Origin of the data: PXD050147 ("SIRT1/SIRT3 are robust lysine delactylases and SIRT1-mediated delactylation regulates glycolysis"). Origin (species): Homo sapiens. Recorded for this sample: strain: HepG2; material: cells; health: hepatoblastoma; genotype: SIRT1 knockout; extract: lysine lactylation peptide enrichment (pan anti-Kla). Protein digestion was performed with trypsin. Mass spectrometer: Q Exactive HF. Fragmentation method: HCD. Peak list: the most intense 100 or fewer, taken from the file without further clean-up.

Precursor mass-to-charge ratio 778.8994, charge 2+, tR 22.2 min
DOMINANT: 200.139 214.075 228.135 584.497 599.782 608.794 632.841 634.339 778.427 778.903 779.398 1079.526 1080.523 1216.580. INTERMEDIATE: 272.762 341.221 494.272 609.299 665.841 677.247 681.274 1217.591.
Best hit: NIIHGSDSVK[+72.0211]SAEK
Certainty: speculative
Measured neutral mass: 1555.784 Da
Fragment matches: 634.34 y5 | 1079.53 y10 | 1216.58 y11 | 608.79 y11++ | 228.14 b2 | 341.22 b3 | 599.78 y11-H2O++ | 200.14 a2 | 778.90 parent++ | 609.30 y11++ 13C | 779.40 parent++ 13C | 1080.52 y10 13C | 1217.59 y11 13C